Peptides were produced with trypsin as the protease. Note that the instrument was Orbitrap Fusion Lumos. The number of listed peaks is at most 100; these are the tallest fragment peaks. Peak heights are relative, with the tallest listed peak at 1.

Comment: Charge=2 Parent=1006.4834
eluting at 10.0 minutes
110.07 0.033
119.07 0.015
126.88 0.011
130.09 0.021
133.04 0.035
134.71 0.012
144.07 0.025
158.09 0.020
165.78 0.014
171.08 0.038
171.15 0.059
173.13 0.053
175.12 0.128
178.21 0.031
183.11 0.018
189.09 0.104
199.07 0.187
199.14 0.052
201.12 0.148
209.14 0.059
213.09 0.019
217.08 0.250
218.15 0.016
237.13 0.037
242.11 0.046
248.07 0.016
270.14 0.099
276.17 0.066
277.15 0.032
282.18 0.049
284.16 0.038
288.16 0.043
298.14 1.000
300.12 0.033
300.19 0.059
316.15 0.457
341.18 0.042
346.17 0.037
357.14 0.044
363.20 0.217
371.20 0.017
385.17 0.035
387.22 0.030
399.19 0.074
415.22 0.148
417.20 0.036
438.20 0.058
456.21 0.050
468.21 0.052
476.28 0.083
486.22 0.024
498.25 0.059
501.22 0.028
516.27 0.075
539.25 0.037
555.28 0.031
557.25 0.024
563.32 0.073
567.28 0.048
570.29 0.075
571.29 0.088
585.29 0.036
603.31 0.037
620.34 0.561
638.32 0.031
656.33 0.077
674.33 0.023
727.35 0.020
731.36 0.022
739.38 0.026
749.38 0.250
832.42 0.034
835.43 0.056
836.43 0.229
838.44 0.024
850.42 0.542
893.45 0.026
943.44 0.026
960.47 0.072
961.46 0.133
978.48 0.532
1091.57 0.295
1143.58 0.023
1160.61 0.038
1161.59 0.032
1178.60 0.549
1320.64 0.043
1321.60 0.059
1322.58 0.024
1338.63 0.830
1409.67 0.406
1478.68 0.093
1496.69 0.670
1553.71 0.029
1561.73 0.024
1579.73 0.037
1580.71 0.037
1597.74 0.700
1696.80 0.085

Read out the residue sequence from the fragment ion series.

The 2+ precursor at m/z 1006.4834 corresponds to a neutral mass of 2010.952 Da.

The y ladder begins at 19.018 (water plus a proton) and is read from the C-terminus:
y1 175.12: +156.10 = R
y2 276.17: +101.05 = T
y3 363.20: +87.03 = S
y4 476.28: +113.08 = L/I
y5 563.32: +87.04 = S
y6 620.34: +57.02 = G
y7 749.38: +129.04 = E
y8 850.42: +101.04 = T
y9 978.48: +128.06 = Q
y10 1091.57: +113.09 = L/I
y11 1178.60: +87.03 = S
y12 1338.63: +160.03 = C(+57.02)
y13 1409.67: +71.04 = A
y14 1496.69: +87.02 = S
y15 1597.74: +101.05 = T
y16 1696.80: +99.06 = V
Mass difference, last y ion to MH+: 315.16 = a gap, left open

Reading the b ions from the N-terminus, with a proton (1.007) as the start:
b2 217.08: +216.07 = perhaps D + T, or E + S (order unknown)
b3 316.15: +99.07 = V
b4 415.22: +99.07 = V
b5 516.27: +101.05 = T
b7 674.33: +158.06 = perhaps A + S, or G + T (order unknown)

The steps fix <216.07>VVTSAC(cam)SLQTEGSLSTR, where a mass stands for residues that they leave open. L is written for L/I.

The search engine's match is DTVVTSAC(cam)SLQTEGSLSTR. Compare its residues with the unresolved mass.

216.07 Da is DT, whose residues add up to 216.075.
Calculated mass 2010.953 Da; observed 2010.952 Da.

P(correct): 0.99
Peak annotations: y1 (175.12), y2 (276.17), y3 (363.20), y4 (476.28), y5 (563.32), y6 (620.34), y7 (749.38), y8 (850.42), y9 (978.48), y10 (1091.57), y11 (1178.60), y12 (1338.63), y13 (1409.67), y14 (1496.69), y15 (1597.74), y16 (1696.80), b2 (217.08), b3 (316.15), b4 (415.22), b5 (516.27), b7 (674.33), y1-NH3 (158.09), y3-NH3 (346.17), y7-H2O (731.36), y8-H2O (832.42), y9-H2O (960.47), y9-NH3 (961.46), y12-NH3 (1321.60), y14-H2O (1478.68), y15-H2O (1579.73), y15-NH3 (1580.71), b2-H2O (199.07), b3-H2O (298.14), b5-H2O (498.25), b6-H2O (585.29), b7-H2O (656.33), a2 (189.09), a3 (288.16), a4 (387.22), VV-CO internal (171.15), TV-CO internal (173.13), TV-H2O internal (183.11), VV internal (199.14), TV internal (201.12), C(cam)S internal (248.07), TVV-H2O internal (282.18), TVV internal (300.19), imm(C(cam)) (133.04)